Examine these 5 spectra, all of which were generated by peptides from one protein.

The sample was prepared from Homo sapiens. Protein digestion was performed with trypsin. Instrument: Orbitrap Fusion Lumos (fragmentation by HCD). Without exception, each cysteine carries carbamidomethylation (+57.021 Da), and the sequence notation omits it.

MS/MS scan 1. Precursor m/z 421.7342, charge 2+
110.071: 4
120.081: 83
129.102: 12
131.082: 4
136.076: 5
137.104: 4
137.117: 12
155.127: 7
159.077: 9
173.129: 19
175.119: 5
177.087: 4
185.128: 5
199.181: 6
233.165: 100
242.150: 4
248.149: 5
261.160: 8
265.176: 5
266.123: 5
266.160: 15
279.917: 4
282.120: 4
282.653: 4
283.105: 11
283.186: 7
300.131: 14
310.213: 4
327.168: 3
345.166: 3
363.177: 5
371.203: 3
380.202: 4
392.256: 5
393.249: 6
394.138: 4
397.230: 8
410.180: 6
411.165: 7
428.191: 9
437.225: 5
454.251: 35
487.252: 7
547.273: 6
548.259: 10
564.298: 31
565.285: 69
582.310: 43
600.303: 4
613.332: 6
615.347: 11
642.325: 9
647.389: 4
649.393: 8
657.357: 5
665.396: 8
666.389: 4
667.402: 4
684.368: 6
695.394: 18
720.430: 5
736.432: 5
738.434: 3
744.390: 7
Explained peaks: y1 (155.127); y2 (283.186); y3 (397.230); y4 (454.251); y5 (582.310); y6 (695.394); b2 (261.160); y1-H2O (137.117); y2-H2O (265.176); y2-NH3 (266.160); y3-NH3 (380.202); y4-NH3 (437.225); y5-NH3 (565.285); a2 (233.165); int(IQ) (242.150); int(QGN) (300.131); int(QGNQ) (428.191); imm F (120.081)
ID: FIQGNQK[Label:13C(6)15N(2)]
Estimated confidence: 99%

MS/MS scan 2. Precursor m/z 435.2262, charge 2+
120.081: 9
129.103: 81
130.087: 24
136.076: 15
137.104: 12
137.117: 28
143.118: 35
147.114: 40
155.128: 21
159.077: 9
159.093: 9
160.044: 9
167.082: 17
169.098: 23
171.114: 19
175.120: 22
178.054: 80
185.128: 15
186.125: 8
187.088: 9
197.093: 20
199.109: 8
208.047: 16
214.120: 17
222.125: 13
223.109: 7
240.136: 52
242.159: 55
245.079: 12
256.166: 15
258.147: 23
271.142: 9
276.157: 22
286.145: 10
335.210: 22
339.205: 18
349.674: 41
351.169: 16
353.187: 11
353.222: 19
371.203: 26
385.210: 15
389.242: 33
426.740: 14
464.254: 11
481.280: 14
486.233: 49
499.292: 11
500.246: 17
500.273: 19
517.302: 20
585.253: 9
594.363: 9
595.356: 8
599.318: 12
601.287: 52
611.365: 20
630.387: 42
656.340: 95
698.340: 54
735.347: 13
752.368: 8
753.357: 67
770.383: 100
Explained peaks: y1 (155.128); y2 (242.159); y3 (371.203); y4 (486.233); y5 (599.318); y6 (656.340); y7 (770.383); b2 (214.120); b3 (271.142); y1-H2O (137.117); y7-H2O (752.368); y7-NH3 (753.357); b2-NH3 (197.093); a2 (186.125)
ID: VNGLDESK[Label:13C(6)15N(2)]
Estimated confidence: 99%

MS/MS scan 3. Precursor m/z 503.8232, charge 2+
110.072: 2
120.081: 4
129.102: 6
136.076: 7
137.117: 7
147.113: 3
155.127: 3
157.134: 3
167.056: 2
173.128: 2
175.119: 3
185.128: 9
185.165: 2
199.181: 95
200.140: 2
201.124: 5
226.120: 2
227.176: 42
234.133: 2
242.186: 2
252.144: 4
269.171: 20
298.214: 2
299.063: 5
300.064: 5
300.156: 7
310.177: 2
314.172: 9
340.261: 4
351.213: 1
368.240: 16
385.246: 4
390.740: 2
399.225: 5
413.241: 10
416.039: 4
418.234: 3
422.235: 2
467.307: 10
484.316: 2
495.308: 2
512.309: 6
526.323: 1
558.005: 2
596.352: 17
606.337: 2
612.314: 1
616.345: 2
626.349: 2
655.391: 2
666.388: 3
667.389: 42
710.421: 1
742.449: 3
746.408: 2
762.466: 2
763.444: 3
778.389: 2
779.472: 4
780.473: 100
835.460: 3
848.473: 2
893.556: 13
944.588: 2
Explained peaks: y1 (155.127); y2 (269.171); y3 (368.240); y4 (467.307); y5 (596.352); y6 (667.389); y7 (780.473); y7 2+ (390.740); y8 (893.556); b2 (227.176); b3 (340.261); y1-H2O (137.117); y2-NH3 (252.144); y3-NH3 (351.213); y7-H2O (762.466); y7-NH3 (763.444); a2 (199.181); prec-NH3 2+ (495.308); int(IA-CO) (157.134); int(IA) (185.128); int(IIA) (298.214); int(AEV) (300.156); int(IAE) (314.172); int(AEVV) (399.225); int(IAEV) (413.241)
ID: IIIAEVVNK[Label:13C(6)15N(2)]
Estimated confidence: 99%

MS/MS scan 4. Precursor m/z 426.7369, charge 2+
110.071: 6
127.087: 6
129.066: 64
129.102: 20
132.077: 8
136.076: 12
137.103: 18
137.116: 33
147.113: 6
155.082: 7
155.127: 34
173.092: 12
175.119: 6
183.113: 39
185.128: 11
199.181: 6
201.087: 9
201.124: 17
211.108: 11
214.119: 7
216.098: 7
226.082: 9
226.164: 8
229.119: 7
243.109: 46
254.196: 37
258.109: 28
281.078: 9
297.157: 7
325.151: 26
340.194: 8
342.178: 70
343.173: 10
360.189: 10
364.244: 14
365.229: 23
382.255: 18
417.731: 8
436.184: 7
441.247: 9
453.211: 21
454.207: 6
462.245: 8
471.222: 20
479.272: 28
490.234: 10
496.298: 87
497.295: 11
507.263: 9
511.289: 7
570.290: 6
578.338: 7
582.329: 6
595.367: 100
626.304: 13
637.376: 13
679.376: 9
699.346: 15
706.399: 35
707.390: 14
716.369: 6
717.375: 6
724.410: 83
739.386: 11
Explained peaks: y1 (155.127); y2 (254.196); y3 (382.255); y4 (496.298); y5 (595.367); y6 (724.410); b2 (129.066); b3 (258.109); b5 (471.222); y1-H2O (137.116); y3-H2O (364.244); y3-NH3 (365.229); y4-NH3 (479.272); y5-NH3 (578.338); y6-H2O (706.399); y6-NH3 (707.390); b5-H2O (453.211); prec-H2O 2+ (417.731); int(AE-CO) (173.092); int(AE) (201.087); int(EV-CO) (201.124); int(EV-H2O) (211.108); int(VN) (214.119); int(EV) (229.119); int(NQ) (243.109); int(VNQ) (342.178); int(VNQV) (441.247)
ID: GAEVNQVK[Label:13C(6)15N(2)]
Estimated confidence: 99%

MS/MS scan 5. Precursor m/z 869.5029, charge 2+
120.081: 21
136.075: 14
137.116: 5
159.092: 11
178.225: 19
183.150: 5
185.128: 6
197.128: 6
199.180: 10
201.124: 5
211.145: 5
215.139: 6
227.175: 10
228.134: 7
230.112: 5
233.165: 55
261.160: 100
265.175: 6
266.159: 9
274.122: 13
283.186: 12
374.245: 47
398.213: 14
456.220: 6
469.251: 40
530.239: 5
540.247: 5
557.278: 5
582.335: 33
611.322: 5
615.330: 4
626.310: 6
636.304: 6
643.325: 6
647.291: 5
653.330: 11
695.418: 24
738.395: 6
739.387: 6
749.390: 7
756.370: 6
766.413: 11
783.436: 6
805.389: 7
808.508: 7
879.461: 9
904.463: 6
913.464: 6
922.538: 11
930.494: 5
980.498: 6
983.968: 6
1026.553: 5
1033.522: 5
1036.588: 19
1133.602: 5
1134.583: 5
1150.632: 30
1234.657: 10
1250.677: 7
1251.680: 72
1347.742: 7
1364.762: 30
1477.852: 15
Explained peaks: y2 (283.186); y3 (398.213); y4 (469.251); y5 (582.335); y6 (695.418); y7 (808.508); y8 (922.538); y9 (1036.588); y10 (1150.632); y11 (1251.680); y12 (1364.762); y13 (1477.852); b2 (261.160); b3 (374.245); y1-H2O (137.116); y2-H2O (265.175); y2-NH3 (266.159); y10-NH3 (1133.602); y11-NH3 (1234.657); y12-NH3 (1347.742); a2 (233.165); int(LA) (185.128); int(LT-H2O) (197.128); int(LL-CO) (199.180); int(LT) (215.139); int(LL) (227.175); int(NL) (228.134); int(NNNL) (456.220); imm F (120.081)
ID: IFLLTNNNLLLADQK[Label:13C(6)15N(2)]
Estimated confidence: 99%

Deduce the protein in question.
Unconventional myosin-Ib (MYO1B, O43795).

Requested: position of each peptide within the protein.
GAEVNQVK (132-139), VNGLDESK (292-299), IIIAEVVNK (987-995), IFLLTNNNLLLADQK (1007-1021), FIQGNQK (1110-1116).

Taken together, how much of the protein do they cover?
Coverage = 47/1136 residues = 4%.